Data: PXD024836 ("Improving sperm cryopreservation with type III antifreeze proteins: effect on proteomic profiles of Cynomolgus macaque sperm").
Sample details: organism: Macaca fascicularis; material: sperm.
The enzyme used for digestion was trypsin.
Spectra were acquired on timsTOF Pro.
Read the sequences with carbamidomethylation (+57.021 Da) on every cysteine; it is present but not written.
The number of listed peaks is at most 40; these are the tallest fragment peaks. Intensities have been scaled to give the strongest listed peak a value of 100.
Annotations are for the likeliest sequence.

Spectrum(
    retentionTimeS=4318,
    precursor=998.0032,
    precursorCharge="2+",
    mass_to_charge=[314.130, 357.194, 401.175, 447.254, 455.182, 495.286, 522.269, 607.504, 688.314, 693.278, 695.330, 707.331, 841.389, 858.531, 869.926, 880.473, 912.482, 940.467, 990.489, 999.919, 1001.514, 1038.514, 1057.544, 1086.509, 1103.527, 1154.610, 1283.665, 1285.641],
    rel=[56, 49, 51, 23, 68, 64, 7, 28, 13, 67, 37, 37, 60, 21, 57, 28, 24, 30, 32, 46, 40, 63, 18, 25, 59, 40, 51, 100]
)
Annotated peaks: 1038.514: y10-NH3, 1103.527: b9, 1283.665: y12, 1154.610: y11, 695.330: b6-NH3, 940.467: b8, 1086.509: b9-NH3, 447.254: y5
Proposed sequence: LQDINQEVYNFLATAGAK
Confidence: good
Mods: none
Theoretical neutral mass: 1994.0109 Da
Intensity explained: 28%
Bonds covered: 5 of 17
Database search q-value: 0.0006
Neutral mass: 1993.992 Da
Residues the ladder does not order: L1-Q6, N10-A13, T14-K18